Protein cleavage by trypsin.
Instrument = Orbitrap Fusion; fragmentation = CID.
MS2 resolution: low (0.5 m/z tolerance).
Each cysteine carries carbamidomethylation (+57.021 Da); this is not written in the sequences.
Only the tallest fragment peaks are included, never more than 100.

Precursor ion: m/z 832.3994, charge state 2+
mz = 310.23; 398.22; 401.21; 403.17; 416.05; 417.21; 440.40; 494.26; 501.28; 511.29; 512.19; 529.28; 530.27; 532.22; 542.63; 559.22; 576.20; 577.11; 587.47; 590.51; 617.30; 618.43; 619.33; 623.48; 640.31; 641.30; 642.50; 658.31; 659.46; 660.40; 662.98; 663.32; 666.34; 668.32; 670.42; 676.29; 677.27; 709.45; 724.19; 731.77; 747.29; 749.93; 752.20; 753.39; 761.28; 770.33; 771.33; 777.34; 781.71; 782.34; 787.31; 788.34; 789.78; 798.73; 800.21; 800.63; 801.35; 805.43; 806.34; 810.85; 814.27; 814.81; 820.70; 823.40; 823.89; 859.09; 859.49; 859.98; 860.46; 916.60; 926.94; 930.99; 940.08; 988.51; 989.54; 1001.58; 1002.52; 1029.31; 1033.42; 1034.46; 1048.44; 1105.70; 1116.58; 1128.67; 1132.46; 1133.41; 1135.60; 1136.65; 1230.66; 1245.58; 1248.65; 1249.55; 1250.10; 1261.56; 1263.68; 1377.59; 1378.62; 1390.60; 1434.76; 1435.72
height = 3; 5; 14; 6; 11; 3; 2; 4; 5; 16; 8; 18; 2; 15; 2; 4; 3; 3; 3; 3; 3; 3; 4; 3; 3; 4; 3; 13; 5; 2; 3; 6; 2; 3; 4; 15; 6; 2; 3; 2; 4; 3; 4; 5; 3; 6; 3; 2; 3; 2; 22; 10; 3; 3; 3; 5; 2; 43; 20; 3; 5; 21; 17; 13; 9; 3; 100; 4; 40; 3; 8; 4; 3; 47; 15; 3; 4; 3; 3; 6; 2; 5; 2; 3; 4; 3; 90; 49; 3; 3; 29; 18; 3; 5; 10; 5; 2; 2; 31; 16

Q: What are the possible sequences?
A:
  TQGEIFEPVMEEVR, 99%

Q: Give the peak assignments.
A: b4-H2O at 398.22, y3 at 403.17, b4 at 416.05, b4 isotope at 417.21, a5 at 501.28, b5-H2O at 511.29, b5 at 529.28, b5 isotope at 530.27, y4 at 532.22, b6-H2O at 658.31, y5 at 663.32, b6 at 676.29, b6 isotope at 677.27, b7-H2O at 787.31, b7 at 805.43, b7 isotope at 806.34, p-H2O 2+ at 823.40, y7 at 859.49, y8 at 988.51, y8 isotope at 989.54, b9 at 1001.58, b10 at 1132.46, b10 isotope at 1133.41, y9 at 1135.60, y9 isotope at 1136.65, y10-H2O at 1230.66, y10 at 1248.65, y10 isotope at 1249.55, b11 at 1261.56, b12 at 1390.60, y12 at 1434.76, y12 isotope at 1435.72

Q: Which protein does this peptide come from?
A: UDP-N-acetylglucosamine--peptide N-acetylglucosaminyltransferase SPINDLY (AB1Y20_001486, A0AB34K8I6), residues 558 to 571.

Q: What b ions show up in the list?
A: b4, b5, b6, b7, b9, b10, b11 and b12.

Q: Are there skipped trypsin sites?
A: Missed sites: 0.